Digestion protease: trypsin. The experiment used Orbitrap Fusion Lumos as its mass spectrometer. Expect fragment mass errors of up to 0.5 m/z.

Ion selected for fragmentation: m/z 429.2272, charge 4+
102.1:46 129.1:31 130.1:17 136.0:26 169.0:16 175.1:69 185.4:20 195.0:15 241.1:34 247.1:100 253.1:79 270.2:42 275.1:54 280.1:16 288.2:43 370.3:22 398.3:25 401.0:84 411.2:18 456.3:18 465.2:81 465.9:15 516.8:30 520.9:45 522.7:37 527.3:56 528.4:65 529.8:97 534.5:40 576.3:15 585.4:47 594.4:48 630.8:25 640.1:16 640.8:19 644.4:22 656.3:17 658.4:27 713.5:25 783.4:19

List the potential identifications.
#1 LRQEEEERENLLR: near certain, 99%

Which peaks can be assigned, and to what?
y1 at 175.1, b2-NH3 at 253.1, b2 at 270.2, y2 at 288.2, a3 at 370.3, b3 at 398.3, y6²⁺ at 401.0, y7-H2O²⁺ at 456.3, y7²⁺ at 465.2, b4 at 527.3, y8²⁺ at 529.8, y12³⁺ at 534.5, y9²⁺ at 594.4, y5 at 644.4, b5 at 656.3, y6-NH3 at 783.4

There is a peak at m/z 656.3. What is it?
m/z 656.3 is due to b5, that is, the first 5 residues (LRQEE), charge 1+.